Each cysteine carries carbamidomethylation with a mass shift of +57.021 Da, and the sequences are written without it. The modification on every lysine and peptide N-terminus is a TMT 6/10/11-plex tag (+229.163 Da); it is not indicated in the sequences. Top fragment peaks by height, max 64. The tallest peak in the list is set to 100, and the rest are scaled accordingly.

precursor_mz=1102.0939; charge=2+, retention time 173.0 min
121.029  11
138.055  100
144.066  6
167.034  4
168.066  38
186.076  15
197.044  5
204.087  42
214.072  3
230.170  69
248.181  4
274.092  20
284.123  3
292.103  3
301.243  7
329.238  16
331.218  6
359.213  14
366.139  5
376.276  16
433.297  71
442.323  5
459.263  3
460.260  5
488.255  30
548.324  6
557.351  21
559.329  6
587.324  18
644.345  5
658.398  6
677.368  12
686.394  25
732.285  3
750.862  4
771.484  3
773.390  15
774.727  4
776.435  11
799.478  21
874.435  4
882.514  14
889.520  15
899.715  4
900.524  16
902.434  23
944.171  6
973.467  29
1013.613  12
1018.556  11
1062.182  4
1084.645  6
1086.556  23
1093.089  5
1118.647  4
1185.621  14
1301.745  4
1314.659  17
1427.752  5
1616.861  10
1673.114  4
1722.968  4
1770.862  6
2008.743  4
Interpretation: EEVGEEAIVELVEN[+0.9840]GK (confidence 0.99)
Formula: C90[13C]8H161N19[15N]2O35; Calculated monoisotopic mass: 2202.1673 Da; Matched intensity: 48%; Bond coverage: 15 of 15; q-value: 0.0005; Observed mass: 2202.173 Da; Residues the ladder does not order: none
Peak identities: 433.30 = y2, 230.17 = whole tag, 488.26 = b2, 973.47 = b7, 1086.56 = b8, 902.43 = b6, 587.32 = b3, 1314.66 = b10, 376.28 = y1, 889.52 = y6, 773.39 = b5, 1185.62 = b9, 359.21 = b1, 677.37 = y4, 1018.56 = y7, 776.44 = y5, 1616.86 = y13, 331.22 = a1, 548.32 = y3, 460.26 = a2, 644.35 = b4, 1093.09 = parent-H2O^2+, 1427.75 = b11, 874.44 = a6, 1301.75 = y10

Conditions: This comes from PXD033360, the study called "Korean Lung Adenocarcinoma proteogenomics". This one is from Homo sapiens. Recorded for this sample: material: lung tissue; clinical group: never-smoker lung adenocarcinoma without EGFR or ALK alteration; extract: tryptic peptides, high-pH reversed-phase fraction, global proteome; fraction: 23. Enzyme: trypsin. Fragmentation was carried out by HCD, with Q Exactive as the instrument.